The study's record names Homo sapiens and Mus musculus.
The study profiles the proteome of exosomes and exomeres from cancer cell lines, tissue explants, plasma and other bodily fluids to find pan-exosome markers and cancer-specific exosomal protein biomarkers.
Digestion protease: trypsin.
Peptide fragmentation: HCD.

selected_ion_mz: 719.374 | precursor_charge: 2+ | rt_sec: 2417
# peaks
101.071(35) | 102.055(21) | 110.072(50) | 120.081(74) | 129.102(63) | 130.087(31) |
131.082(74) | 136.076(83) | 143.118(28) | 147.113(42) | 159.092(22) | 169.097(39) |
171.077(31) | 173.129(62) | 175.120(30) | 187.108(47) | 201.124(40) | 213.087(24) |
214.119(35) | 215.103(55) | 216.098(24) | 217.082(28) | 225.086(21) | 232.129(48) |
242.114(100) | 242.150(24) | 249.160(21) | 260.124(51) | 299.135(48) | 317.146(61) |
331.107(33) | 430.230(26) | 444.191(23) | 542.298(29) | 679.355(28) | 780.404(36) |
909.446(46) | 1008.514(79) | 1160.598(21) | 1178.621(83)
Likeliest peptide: [+57.0215]-TTGIVETHFTFK, 0.65
Precursor neutral mass: 1436.733 Da
Fragment matches: b2-H2O at 242.114 | y10 at 1178.621 | y8 at 1008.514 | imm(F) at 120.081 | a1 at 131.082 | y1-H2O at 129.102 | b3 at 317.146 | b2 at 260.124 | imm(H) at 110.072 | a2 at 232.129 | b3-H2O at 299.135 | y7 at 909.446 | y1 at 147.113 | y6 at 780.404 | y1-NH3 at 130.087 | y4 at 542.298 | y5 at 679.355 | b4 at 430.230 | imm(E) at 102.055